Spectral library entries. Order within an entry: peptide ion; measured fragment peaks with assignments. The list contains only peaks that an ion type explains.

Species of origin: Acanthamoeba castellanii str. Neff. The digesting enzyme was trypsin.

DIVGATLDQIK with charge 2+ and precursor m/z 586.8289
129.102 6 y1-H2O
130.086 3 y1-NH3
147.113 8 y1
201.123 96 a2
215.139 2 int(TL)
228.134 5 int(VGA)
229.118 52 b2
244.093 3 int(DQ)
260.197 3 y2
328.187 5 b3
357.177 5 int(LDQ)
370.245 3 y3-H2O
371.228 5 y3-NH3
385.210 3 b4
388.255 7 y3
458.225 5 int(TLDQ)
503.282 13 y4
616.366 13 y5
717.414 27 y6
770.443 3 y7-H2O
788.451 17 y7
827.464 11 y8-H2O
845.472 100 y8
926.527 7 y9-H2O
944.540 51 y9
ID confidence: 99%

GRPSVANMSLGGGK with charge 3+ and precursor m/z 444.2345
104.054 26 Imm-M
129.102 31 y1-H2O
130.087 15 y1-NH3
147.113 19 y1
157.097 4 int(PS-CO)
185.092 5 int(PS)
186.124 9 y2-H2O
187.109 4 y2-NH3
197.103 26 b2-NH3
204.135 24 y2
214.130 18 b2
261.155 31 y3
318.177 100 y4
380.205 9 b4-H2O
398.214 28 b4
431.262 55 y5
469.289 77 a5
479.276 3 b5-H2O
497.283 52 b5
500.283 4 y6-H2O
518.294 90 y6
540.325 27 a6
568.321 50 b6
649.332 24 y7
654.367 23 a7
665.332 3 b7-NH3
682.363 92 b7
763.371 11 y8
817.396 4 y9-NH3
882.418 4 b9-H2O
883.406 5 b9-NH3
ID confidence: 99%

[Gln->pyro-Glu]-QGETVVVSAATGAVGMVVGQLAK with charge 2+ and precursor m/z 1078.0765
298.105 4 b3
381.140 19 b4-H2O
399.151 16 b4
470.223 16 a5
480.208 68 b5-H2O
498.219 78 b5
516.315 27 y5
597.288 100 b6
615.382 6 y6
696.351 50 b7
714.450 7 y7
765.378 6 b8-H2O
902.507 40 y9
925.460 6 b10
1001.573 24 y10
1072.614 19 y11
1129.626 33 y12
1230.671 34 y13
ID confidence: 99%

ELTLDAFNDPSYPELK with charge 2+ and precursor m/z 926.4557
120.081 42 Imm-F
129.103 12 y1-H2O
130.087 4 y1-NH3
136.076 15 Imm-Y
147.113 10 y1
213.087 7 int(DP)
215.139 27 a2
225.124 8 b2-H2O
227.103 7 int(PE)
243.134 14 b2
260.198 13 y2
300.155 4 int(LDA)
326.171 30 b3-H2O
330.168 13 int(TLD)
340.188 8 int(PEL)
344.182 14 b3
439.255 7 b4-H2O
486.293 99 y4
554.286 10 b5-H2O
625.321 11 b6-H2O
649.354 6 y5
736.389 5 y6
833.442 100 y7
948.473 17 y8
1062.512 34 y9
1209.582 44 y10
1280.615 25 y11
1395.646 47 y12
ID confidence: 99%